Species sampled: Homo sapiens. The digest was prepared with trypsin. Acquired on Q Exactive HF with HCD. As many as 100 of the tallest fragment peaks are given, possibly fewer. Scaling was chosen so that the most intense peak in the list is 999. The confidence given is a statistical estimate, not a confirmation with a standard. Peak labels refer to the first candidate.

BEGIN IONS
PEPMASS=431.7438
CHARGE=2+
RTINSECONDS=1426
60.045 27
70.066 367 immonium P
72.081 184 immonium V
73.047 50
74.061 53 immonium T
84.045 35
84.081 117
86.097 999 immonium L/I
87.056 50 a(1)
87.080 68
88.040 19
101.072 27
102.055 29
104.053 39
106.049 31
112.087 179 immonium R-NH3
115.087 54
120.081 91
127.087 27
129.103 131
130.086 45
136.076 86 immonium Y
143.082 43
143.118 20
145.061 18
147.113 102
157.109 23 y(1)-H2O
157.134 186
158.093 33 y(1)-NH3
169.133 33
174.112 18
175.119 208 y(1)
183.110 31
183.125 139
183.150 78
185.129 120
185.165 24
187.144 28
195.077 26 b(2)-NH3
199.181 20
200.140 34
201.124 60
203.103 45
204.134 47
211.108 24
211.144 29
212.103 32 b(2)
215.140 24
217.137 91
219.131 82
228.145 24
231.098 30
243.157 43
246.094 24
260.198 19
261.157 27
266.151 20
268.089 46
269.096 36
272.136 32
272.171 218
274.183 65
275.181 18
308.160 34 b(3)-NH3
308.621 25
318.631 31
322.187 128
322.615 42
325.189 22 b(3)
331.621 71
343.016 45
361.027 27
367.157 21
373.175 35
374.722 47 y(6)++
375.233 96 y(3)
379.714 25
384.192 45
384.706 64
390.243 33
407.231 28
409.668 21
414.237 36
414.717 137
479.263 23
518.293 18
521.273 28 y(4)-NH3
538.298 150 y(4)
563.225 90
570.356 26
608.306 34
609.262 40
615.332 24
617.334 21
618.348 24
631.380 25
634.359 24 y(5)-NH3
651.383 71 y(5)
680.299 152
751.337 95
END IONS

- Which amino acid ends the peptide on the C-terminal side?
  Arginine, R.

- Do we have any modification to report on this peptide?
  No modifications to list.

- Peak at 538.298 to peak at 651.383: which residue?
  Spacing 113.085 -> leucine or isoleucine (L/I), residue mass 113.084.

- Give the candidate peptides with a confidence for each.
  NPIYTVR
Certainty: 99%
Competing matches: none found

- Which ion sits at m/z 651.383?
  m/z 651.383 = y(5); the last 5 residues (IYTVR), charge 1+.

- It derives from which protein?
  Disks large homolog 5 (DLG5, Q8TDM6), residues 1194 to 1200.

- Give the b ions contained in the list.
  b2 and b3.